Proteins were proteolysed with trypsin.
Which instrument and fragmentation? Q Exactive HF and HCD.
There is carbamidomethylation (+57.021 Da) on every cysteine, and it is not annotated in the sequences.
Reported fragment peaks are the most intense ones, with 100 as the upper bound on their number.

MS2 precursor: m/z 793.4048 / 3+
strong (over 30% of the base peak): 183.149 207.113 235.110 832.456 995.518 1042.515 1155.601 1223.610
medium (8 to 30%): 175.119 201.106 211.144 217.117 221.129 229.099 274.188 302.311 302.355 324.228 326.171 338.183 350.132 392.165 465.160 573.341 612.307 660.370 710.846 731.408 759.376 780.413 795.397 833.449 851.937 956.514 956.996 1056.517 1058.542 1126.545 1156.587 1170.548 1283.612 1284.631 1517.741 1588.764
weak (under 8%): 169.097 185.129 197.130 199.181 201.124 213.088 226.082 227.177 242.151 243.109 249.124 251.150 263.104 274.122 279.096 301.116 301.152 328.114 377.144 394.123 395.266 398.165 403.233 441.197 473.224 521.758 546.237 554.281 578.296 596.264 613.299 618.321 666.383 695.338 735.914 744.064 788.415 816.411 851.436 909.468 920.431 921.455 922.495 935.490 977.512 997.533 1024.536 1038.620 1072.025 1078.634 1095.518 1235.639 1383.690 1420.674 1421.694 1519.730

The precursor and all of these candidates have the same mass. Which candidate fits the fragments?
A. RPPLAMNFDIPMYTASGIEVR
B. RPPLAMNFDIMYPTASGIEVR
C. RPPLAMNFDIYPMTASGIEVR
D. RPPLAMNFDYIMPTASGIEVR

The answer is A. Count the b and y ions that match: 18 for A, 15 for B, 15 for C and 11 for D.

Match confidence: firm, 99%
Fragment matches:
175.119,y1
274.188,y2
326.171,internal-DIP
377.144,internal-NFD
392.165,internal-PMY
403.233,y3
521.758,b9^2
573.341,y5
578.296,b10^2
612.307,y11^2
618.321,b11-17^2
660.370,y6
666.383,b6
731.408,y7
780.413,b7
832.456,y8
909.468,b8-18
977.512,y9-18
995.518,y9
1042.515,b9
1126.545,y10
1155.601,b10
1223.610,y11
1235.639,b11-17
1383.690,b12